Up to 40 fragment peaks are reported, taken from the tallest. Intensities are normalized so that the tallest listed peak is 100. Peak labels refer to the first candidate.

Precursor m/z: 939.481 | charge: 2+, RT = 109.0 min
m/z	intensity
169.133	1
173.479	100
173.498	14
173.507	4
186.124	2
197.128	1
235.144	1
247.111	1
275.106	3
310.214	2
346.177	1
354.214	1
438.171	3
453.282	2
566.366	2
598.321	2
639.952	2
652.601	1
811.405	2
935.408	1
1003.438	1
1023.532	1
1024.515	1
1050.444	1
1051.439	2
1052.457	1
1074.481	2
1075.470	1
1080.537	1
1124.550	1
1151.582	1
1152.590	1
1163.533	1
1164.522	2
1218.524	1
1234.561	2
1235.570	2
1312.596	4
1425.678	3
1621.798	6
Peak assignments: 1080.537 = y9 | 1151.582 = y10 | 1312.596 = y11 | 1425.678 = y12 | 1621.798 = y14 | 811.405 = y14^2+ | 354.214 = b4 | 453.282 = b5 | 566.366 = b6 | 1152.590 = y10 isotope
Proposed peptides:
#1 AGKPVIC(+58.01)ATQMLESMIK [strong, 90%]
Monoisotopic mass: 1876.9461 Da
Matched intensity: 12%
Bonds covered: 6 of 16
Observed mass: 1876.947 Da

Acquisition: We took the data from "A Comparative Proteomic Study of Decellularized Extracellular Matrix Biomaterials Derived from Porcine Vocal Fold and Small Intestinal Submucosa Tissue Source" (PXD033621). The biological material was derived from Sus scrofa. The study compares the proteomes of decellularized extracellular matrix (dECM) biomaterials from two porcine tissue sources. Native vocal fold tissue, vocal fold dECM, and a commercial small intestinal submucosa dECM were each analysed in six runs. The sample: material: vocal fold; treatment: native (not decellularized). Enzymatic digestion was performed using trypsin. Mass spectrometer used: Orbitrap Fusion.